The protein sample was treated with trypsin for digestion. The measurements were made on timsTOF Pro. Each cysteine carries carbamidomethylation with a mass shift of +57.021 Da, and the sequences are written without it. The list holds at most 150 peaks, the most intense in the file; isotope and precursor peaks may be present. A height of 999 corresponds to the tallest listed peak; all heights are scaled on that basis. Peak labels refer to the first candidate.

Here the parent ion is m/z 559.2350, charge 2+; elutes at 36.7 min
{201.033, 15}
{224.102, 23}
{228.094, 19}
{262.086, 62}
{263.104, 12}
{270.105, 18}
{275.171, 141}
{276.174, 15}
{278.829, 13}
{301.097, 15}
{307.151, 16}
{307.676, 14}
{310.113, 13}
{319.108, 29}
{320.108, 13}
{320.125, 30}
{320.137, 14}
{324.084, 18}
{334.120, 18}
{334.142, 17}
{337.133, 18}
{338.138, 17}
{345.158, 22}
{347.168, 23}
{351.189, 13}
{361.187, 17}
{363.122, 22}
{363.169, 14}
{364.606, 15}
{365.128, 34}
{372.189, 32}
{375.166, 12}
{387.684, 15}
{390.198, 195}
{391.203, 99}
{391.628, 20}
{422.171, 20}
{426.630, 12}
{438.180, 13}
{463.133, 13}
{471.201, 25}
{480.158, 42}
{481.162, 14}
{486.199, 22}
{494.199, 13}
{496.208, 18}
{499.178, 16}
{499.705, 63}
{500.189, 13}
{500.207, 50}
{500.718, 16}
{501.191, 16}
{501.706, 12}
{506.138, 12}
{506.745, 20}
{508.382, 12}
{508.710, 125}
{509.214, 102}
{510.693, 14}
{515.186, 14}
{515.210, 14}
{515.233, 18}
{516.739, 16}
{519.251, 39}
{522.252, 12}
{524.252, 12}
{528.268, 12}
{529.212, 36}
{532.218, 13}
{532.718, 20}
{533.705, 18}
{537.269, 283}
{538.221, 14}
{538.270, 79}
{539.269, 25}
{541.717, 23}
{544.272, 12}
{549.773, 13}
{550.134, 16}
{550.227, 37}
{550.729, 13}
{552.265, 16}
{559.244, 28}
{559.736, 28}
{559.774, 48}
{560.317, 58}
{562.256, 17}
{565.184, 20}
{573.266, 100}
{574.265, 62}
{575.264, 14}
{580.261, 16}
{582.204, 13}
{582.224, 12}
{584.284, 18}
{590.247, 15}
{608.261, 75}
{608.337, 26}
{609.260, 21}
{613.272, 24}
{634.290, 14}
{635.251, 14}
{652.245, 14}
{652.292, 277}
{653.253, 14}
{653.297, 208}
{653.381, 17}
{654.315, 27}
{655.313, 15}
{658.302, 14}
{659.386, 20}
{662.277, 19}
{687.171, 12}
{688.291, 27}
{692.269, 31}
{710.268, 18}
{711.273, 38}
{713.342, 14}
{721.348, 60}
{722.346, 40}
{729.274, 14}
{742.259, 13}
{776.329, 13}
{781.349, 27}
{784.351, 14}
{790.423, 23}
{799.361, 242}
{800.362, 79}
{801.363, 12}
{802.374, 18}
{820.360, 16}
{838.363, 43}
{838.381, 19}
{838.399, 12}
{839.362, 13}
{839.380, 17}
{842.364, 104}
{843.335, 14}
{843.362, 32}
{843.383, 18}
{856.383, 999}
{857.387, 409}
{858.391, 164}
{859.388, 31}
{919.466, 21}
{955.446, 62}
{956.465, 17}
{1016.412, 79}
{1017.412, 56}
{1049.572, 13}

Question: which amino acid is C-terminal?
The residue is lysine (K).

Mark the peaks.
y3 +GAK: 275.171
y4 +N(deam): 390.198
y5 +F: 537.269
y6 +D: 652.292
y7 +F: 799.361
y8 +G: 856.383
y9 +C: 1016.412
y9(2+): 508.710
b2 +TC: 262.086
b3 +G: 319.108
y4-18: 372.189
y7-18: 781.349
y9-18(2+): 499.705
b3-18: 301.097
prec-18(2+): 550.227
int FD: 263.104
int GFD: 320.125
int CGF: 365.128
int CGFD: 480.158
y3 M+1: 276.174
y4 M+1: 391.203
int CGFD M+1: 481.162
y9-18(2+) M+1: 500.207
y9(2+) M+1: 509.214
y5 M+1: 538.270
y5 M+2: 539.269
prec-18(2+) M+1: 550.729
y6 M+1: 653.297
y7 M+1: 800.362
y7 M+2: 801.363
y8 M+1: 857.387
y8 M+2: 858.391
y8 M+3: 859.388
y9 M+1: 1017.412

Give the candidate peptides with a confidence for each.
{"TCGFDFN(deam)GAK": "99%"}